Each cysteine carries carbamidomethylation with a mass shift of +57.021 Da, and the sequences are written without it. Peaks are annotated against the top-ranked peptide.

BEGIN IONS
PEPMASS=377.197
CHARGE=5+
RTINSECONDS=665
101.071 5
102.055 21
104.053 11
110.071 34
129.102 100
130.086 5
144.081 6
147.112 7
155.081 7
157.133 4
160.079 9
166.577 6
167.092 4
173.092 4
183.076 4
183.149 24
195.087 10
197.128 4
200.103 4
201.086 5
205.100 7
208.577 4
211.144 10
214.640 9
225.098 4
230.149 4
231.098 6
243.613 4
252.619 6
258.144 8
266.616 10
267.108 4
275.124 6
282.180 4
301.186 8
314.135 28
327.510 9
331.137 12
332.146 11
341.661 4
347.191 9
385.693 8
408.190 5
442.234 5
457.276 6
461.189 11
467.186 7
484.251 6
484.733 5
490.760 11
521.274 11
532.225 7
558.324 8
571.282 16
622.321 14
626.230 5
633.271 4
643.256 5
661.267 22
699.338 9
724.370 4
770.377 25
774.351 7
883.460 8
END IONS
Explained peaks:
y1	147.112
y3	347.191
y4	484.251
y5	571.282
y6	699.338
y7	770.377
y7 2+	385.693
y8	883.460
y8 2+	442.234
y9 2+	490.760
y9 3+	327.510
b2	195.087
b3	332.146
b3 2+	166.577
b4	461.189
b4 2+	231.098
b5	532.225
b5 2+	266.616
b6	661.267
b6 2+	331.137
b7	774.351
y1-H2O	129.102
y1-NH3	130.086
y2-H2O	258.144
y6-NH3 2+	341.661
b3-H2O	314.135
b6-H2O	643.256
a2	167.092
a6	633.271
EA-CO internal	173.092
EA-H2O internal	183.076
PL-CO internal	183.149
AQ internal	200.103
EA internal	201.086
PL internal	211.144
SH internal	225.098
HE internal	267.108
HH internal	275.124
PLA internal	282.180
HEAE internal	467.186
imm Q	101.071
imm E	102.055
imm H	110.071
Plausible peptides:
1. GHHEAEIKPLAQSHAT[Formyl]K, 45%
2. GHHEAELKPLAQSHAT[Formyl]K, 45%
The I/L forms fit the peaks equally well.
Neutral mass: 1880.949 Da

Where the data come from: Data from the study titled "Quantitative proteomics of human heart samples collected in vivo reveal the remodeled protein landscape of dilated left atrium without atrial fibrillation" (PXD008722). The sample material stems from Homo sapiens. Sample details: material: right atrium biopsy; clinical group: mitral valve regurgitation; fraction: 12. Proteolysis was carried out with trypsin. Recorded with HCD fragmentation (instrument: Q Exactive).